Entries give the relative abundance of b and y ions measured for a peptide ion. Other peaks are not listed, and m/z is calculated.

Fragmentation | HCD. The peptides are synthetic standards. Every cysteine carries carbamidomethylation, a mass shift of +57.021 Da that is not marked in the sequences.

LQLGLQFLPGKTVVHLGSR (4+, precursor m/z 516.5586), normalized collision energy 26
1) 175.119: 1 [y1]
2) 242.150: 40 [b2]
3) 285.161: 3 [y5^2]
4) 319.172: 4 [y3]
5) 334.696: 1 [y6^2]
6) 355.234: 4 [b3]
7) 384.228: 10 [y11^3]
8) 384.230: 10 [y7^2]
9) 412.255: 4 [b4]
10) 421.923: 1 [y12^3]
11) 432.257: 5 [y4]
12) 434.754: 1 [y8^2]
13) 470.945: 2 [y13^3]
14) 498.801: 1 [y9^2]
15) 513.632: 9 [y14^3]
16) 525.340: 2 [b5]
17) 527.312: 3 [y10^2]
18) 551.326: 8 [y15^3]
19) 569.315: 7 [y5]
20) 570.333: 39 [y16^3]
21) 575.838: 74 [y11^2]
22) 582.354: 3 [b16^3]
23) 608.028: 100 [y17^3]
24) 632.380: 12 [y12^2]
25) 650.714: 4 [y18^3]
26) 653.398: 4 [b6]
27) 705.914: 20 [y13^2]
28) 767.452: 2 [y7]
29) 769.944: 8 [y14^2]
30) 800.466: 7 [b7]
31) 826.486: 2 [y15^2]
32) 854.996: 5 [y16^2]
33) 868.500: 2 [y8]
34) 1150.669: 1 [y11]

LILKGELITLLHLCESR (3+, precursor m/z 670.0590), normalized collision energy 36
1) 175.119: 34 [y1]
2) 227.175: 50 [b2]
3) 262.151: 28 [y2]
4) 401.187: 31 [y6^2]
5) 457.729: 4 [y7^2]
6) 514.271: 9 [y8^2]
7) 551.224: 34 [y4]
8) 564.795: 17 [y9^2]
9) 621.337: 11 [y10^2]
10) 654.419: 11 [b6]
11) 664.308: 71 [y5]
12) 677.879: 4 [y11^2]
13) 742.401: 4 [y12^2]
14) 767.503: 9 [b7]
15) 770.911: 26 [y13^2]
16) 801.367: 100 [y6]
17) 834.959: 29 [y14^2]
18) 880.587: 5 [b8]
19) 891.501: 5 [y15^2]
20) 914.451: 52 [y7]
21) 981.634: 12 [b9]
22) 1027.535: 30 [y8]
23) 1128.583: 56 [y9]
24) 1241.667: 18 [y10]
25) 1354.751: 8 [y11]
26) 1540.815: 5 [y13]

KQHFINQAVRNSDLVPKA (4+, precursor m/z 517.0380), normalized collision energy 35
1) 132.078: 2 [b3^3]
2) 197.614: 1 [b3^2]
3) 218.150: 21 [y2]
4) 257.161: 5 [b2]
5) 271.148: 6 [b4^2]
6) 315.203: 100 [y3]
7) 327.690: 8 [b5^2]
8) 384.711: 9 [b6^2]
9) 394.220: 25 [b3]
10) 408.232: 1 [b10^3]
11) 414.271: 6 [y4]
12) 422.232: 2 [y8^2]
13) 448.741: 6 [b7^2]
14) 484.259: 4 [b8^2]
15) 500.283: 4 [y9^2]
16) 513.599: 14 [b13^3]
17) 527.355: 3 [y5]
18) 541.288: 23 [b4]
19) 549.817: 9 [y10^2]
20) 584.316: 2 [b15^3]
21) 585.336: 12 [y11^2]
22) 611.844: 3 [b10^2]
23) 649.365: 5 [y12^2]
24) 654.372: 8 [b5]
25) 706.386: 8 [y13^2]
26) 712.381: 3 [b12^2]
27) 768.415: 4 [b6]
28) 769.895: 35 [b13^2]
29) 826.437: 21 [b14^2]
30) 875.971: 2 [b15^2]

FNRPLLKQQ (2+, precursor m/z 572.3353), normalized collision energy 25
1) 147.076: 27 [y1]
2) 262.119: 4 [b2]
3) 275.135: 27 [y2]
4) 403.230: 20 [y3]
5) 418.220: 25 [b3]
6) 435.271: 6 [b7^2]
7) 441.780: 3 [y7^2]
8) 498.801: 5 [y8^2]
9) 499.301: 83 [b8^2]
10) 516.314: 5 [y4]
11) 628.357: 14 [b5]
12) 726.451: 18 [y6]
13) 741.441: 40 [b6]
14) 869.536: 100 [b7]
15) 997.594: 26 [b8]

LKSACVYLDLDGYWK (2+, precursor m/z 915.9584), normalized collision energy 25
1) 147.113: 21 [y1]
2) 242.186: 94 [b2]
3) 329.218: 25 [b3]
4) 333.192: 52 [y2]
5) 400.255: 19 [b4]
6) 496.255: 7 [y3]
7) 553.277: 86 [y4]
8) 560.286: 25 [b5]
9) 659.354: 66 [b6]
10) 668.304: 29 [y5]
11) 781.388: 57 [y6]
12) 822.418: 38 [b7]
13) 859.416: 37 [y14^2]
14) 896.415: 57 [y7]
15) 935.502: 36 [b8]
16) 1009.499: 39 [y8]
17) 1050.529: 37 [b9]
18) 1163.613: 7 [b10]
19) 1172.562: 100 [y9]
20) 1271.631: 42 [y10]
21) 1278.640: 34 [b11]
22) 1431.661: 37 [y11]
23) 1498.725: 15 [b13]
24) 1502.698: 9 [y12]
25) 1589.730: 61 [y13]

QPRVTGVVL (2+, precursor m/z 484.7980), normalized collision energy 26
1) 132.102: 34 [y1]
2) 231.170: 41 [y2]
3) 320.182: 1 [b6^2]
4) 369.716: 14 [b7^2]
5) 382.220: 1 [b3]
6) 419.251: 8 [b8^2]
7) 481.288: 1 [b4]
8) 488.308: 1 [y5]
9) 582.336: 2 [b5]
10) 639.357: 10 [b6]
11) 738.426: 100 [b7]
12) 743.477: 1 [y7]
13) 837.494: 39 [b8]
14) 840.530: 1 [y8]

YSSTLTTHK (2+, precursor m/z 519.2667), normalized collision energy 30
1) 147.113: 32 [y1]
2) 251.103: 40 [b2]
3) 284.172: 17 [y2]
4) 350.703: 6 [y6^2]
5) 385.219: 30 [y3]
6) 394.219: 17 [y7^2]
7) 437.735: 21 [y8^2]
8) 486.267: 31 [y4]
9) 599.351: 31 [y5]
10) 700.399: 35 [y6]
11) 787.431: 100 [y7]
12) 874.463: 71 [y8]